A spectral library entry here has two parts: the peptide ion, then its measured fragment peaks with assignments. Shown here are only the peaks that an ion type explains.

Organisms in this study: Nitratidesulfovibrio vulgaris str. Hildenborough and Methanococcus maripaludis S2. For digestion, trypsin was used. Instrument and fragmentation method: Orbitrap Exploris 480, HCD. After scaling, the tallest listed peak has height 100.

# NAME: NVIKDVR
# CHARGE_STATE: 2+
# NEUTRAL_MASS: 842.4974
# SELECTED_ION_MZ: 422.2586
#,ProductMz,Abundance,ion
1,175.119,10,y1
2,185.165,5,int(VI-CO)
3,186.124,81,a2
4,197.094,3,b2-NH3
5,213.162,2,int(VI)
6,214.120,39,b2
7,242.187,4,int(IK)
8,244.129,2,int(KD)
9,257.162,1,y2-NH3
10,259.160,1,y4²⁺
11,274.189,100,y2
12,315.702,13,y5²⁺
13,327.205,6,b3
14,357.214,7,int(IKD)
15,365.237,8,y6²⁺
16,372.190,1,y3-NH3
17,389.216,14,y3
18,413.745,13,precursor-NH3²⁺
19,456.285,2,int(VIKD)
20,500.287,2,y4-NH3
21,517.311,47,y4
22,552.314,1,b5-H2O
23,570.327,20,b5
24,613.375,4,y5-NH3
25,630.396,99,y5
26,729.467,3,y6
Assignment confidence: 99%

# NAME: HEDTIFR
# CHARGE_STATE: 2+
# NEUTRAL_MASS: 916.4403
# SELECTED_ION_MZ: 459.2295
#,ProductMz,Abundance,ion
1,102.055,4,imm E
2,110.072,100,imm H
3,112.087,2,imm R-NH3
4,120.081,9,imm F
5,158.093,5,y1-NH3
6,175.120,27,y1
7,187.145,5,int(TI-CO)
8,215.139,2,int(TI)
9,239.115,17,a2
10,249.099,8,b2-H2O
11,267.110,21,b2
12,305.161,7,y2-NH3
13,322.190,3,y2
14,346.123,2,int(EDT)
15,364.127,3,b3-H2O
16,382.138,3,b3
17,435.273,2,y3
18,450.228,5,precursor-H2O²⁺
19,465.176,2,b4-H2O
20,483.183,3,b4
21,536.322,22,y4
22,568.275,2,a5
23,578.259,3,b5-H2O
24,596.267,4,b5
25,651.349,50,y5
26,743.343,3,b6
27,762.381,5,y6-H2O
28,763.372,2,y6-NH3
29,780.392,77,y6
Assignment confidence: 99%

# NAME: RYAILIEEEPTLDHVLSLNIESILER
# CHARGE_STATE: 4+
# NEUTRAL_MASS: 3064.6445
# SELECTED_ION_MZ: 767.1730
#,ProductMz,Abundance,ion
1,102.055,26,imm E
2,175.119,8,y1
3,200.140,6,int(LN-CO)
4,228.135,4,int(LN)
5,241.083,6,int(EE-H2O)
6,243.135,9,int(IE)
7,259.093,12,int(EE)
8,304.162,7,y2
9,365.736,4,b6²⁺
10,417.247,19,y3
11,427.221,4,int(PTLD)
12,430.253,5,b7²⁺
13,494.777,4,b8²⁺
14,504.295,16,b4
15,530.333,9,y4
16,564.277,6,int(PTLDH)
17,589.383,4,a5
18,617.372,100,b5
19,663.351,9,int(PTLDHV)
20,728.386,6,y6-H2O
21,730.463,39,b6
22,746.406,61,y6
23,840.936,15,b14²⁺
24,859.501,41,b7
25,890.469,15,b15²⁺
26,947.010,11,b16²⁺
27,947.513,17,b16²⁺ iso1
28,966.033,4,y17-H2O²⁺
29,966.533,12,y17-NH3²⁺
30,973.531,16,y8
31,975.043,40,y17²⁺
32,981.518,17,b17-H2O²⁺
33,988.550,21,b8
34,990.528,13,b17²⁺
35,1030.559,7,y18-H2O²⁺
36,1038.074,10,b18-H2O²⁺
37,1047.070,4,b18²⁺
38,1095.087,4,b19-H2O²⁺
39,1095.578,9,b19-NH3²⁺
40,1104.097,42,b19²⁺
41,1117.595,19,b9
42,1160.097,4,y20-NH3²⁺
43,1160.634,5,b20²⁺
44,1168.608,8,y20²⁺
45,1173.653,12,y10
46,1269.697,4,y11-NH3
47,1286.740,11,y11
48,1385.808,4,y12
Assignment confidence: 99%

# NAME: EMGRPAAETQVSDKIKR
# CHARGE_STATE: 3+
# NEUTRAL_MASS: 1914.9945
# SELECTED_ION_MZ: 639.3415
#,ProductMz,Abundance,ion
1,101.071,14,imm Q
2,102.055,10,a1
3,175.119,25,y1
4,230.114,8,int(TQ)
5,233.096,11,a2
6,272.701,16,y4²⁺
7,303.214,6,y2
8,373.730,22,y6²⁺
9,416.299,11,y3
10,421.696,6,b8²⁺
11,423.265,16,y7²⁺
12,456.202,10,b4-H2O
13,463.215,13,b9-H2O²⁺
14,472.219,8,b9²⁺
15,474.214,9,b4
16,478.782,9,y8-NH3²⁺
17,487.297,7,y8²⁺
18,527.244,13,b10-H2O²⁺
19,536.249,12,b10²⁺
20,537.818,18,y9²⁺
21,544.394,20,y4
22,585.784,5,b11²⁺
23,596.326,12,y16³⁺
24,624.293,11,b6-H2O
25,633.336,74,precursor-H2O³⁺
26,659.421,19,y5
27,695.331,15,b7-H2O
28,713.339,11,b7
29,721.902,16,y13²⁺
30,746.453,100,y6
31,807.405,8,b15²⁺
32,814.388,4,a8
33,819.953,4,y15-NH3²⁺
34,824.374,15,b8-H2O
35,828.469,15,y15²⁺
36,842.384,38,b8
37,845.523,55,y7
38,871.452,9,b16²⁺
39,893.988,5,y16²⁺
40,915.435,5,a9
41,925.422,13,b9-H2O
42,943.432,25,b9
43,956.557,6,y8-NH3
44,973.586,15,y8
45,1043.498,4,a10
46,1053.483,6,b10-H2O
47,1071.492,35,b10
48,1074.629,6,y9
49,1142.568,4,a11
50,1170.560,7,b11
51,1372.622,8,b13
Assignment confidence: 99%